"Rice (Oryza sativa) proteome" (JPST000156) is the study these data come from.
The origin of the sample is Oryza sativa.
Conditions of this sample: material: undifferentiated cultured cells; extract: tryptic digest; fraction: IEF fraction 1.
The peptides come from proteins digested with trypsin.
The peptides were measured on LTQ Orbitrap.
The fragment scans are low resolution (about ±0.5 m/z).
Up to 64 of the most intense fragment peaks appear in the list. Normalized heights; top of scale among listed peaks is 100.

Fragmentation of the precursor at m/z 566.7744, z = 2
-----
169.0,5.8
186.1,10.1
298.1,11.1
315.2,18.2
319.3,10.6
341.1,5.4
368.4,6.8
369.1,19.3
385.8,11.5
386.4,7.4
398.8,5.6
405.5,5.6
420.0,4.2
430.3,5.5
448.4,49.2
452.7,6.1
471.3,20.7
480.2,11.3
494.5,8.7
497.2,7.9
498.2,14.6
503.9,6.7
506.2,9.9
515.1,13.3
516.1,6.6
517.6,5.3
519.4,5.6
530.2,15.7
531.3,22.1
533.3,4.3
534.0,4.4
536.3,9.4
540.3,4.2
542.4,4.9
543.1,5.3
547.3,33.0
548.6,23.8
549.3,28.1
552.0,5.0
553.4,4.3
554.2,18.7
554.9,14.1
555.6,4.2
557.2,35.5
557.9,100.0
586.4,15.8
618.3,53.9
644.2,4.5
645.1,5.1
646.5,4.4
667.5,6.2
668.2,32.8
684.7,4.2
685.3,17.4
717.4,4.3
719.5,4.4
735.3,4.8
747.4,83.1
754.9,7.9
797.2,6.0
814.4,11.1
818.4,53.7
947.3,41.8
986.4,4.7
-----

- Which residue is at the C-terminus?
  K, that is, lysine.

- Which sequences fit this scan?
  * ANEAEAVETAK	very high

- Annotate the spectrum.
  169.0 b2-NH3+ | 186.1 b2+ | 298.1 b3-NH3+ | 315.2 b3+ | 319.3 y3+ | 369.1 b4-NH3+ | 430.3 y4-H2O+ | 448.4 y4+ | 497.2 b5-H2O+ | 498.2 b5-NH3+ | 515.1 b5+ | 530.2 y5-NH3+ | 531.3 y10++ | 547.3 y5+ | 557.9 parent-H2O++ | 586.4 b6+ | 618.3 y6+ | 685.3 b7+ | 747.4 y7+ | 797.2 b8-NH3+ | 814.4 b8+ | 818.4 y8+ | 947.3 y9+ | 986.4 b10+

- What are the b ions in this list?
  b2, b3, b5, b6, b7, b8 and b10.

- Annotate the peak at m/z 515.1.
  The peak at m/z 515.1 is the ion b5+, which here means the first 5 residues (ANEAE), charge 1+.

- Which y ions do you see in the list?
  y3, y4, y5, y6, y7, y8, y9 and y10.

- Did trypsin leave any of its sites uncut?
  None.